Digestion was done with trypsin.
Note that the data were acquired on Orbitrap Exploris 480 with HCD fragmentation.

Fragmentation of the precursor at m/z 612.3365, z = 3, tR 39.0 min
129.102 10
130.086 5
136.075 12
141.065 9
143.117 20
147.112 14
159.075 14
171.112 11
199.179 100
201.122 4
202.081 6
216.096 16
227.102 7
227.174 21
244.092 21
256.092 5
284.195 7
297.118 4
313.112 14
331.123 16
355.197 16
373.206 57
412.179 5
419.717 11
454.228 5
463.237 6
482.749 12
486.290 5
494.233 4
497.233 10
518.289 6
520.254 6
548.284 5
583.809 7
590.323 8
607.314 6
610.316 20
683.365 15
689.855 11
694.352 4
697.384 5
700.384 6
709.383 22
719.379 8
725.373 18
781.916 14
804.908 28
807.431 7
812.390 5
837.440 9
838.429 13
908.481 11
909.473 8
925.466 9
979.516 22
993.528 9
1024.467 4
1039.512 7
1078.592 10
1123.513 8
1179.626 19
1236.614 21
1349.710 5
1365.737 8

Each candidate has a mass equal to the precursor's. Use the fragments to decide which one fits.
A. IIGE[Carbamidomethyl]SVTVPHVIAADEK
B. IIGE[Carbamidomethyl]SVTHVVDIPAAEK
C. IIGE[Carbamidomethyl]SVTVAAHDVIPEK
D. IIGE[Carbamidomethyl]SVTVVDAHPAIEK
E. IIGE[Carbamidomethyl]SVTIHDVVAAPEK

Pick C, IIGE[Carbamidomethyl]SVTVAAHDVIPEK. Totals of matched b and y ions: 11 for A, 11 for B, 16 for C, 10 for D and 10 for E.

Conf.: very likely
Ions assigned:
- 199.179: a(2)
- 373.206: y(3)
- 804.908: y(15)++
- 979.516: y(9)
- 227.174: b(2)
- 244.092: GE[Carbamidomethyl] internal
- 143.117: IG-CO internal
- 1179.626: y(11)
- 355.197: y(3)-H2O
- 331.123: GE[Carbamidomethyl]S internal
- 216.096: GE[Carbamidomethyl]-CO internal
- 683.365: y(13)++
- 147.112: y(1)
- 313.112: GE[Carbamidomethyl]S-H2O internal
- 908.481: y(8)
- 171.112: IG internal
- 129.102: y(1)-H2O
- 1078.592: y(10)
- 837.440: y(7)
- 1365.737: y(13)
- 590.323: y(11)++
- 227.102: PE internal
- 284.195: b(3)
- 700.384: y(6)
- 486.290: y(4)
- 130.086: y(1)-NH3
- 1349.710: b(13)
- 201.122: VT internal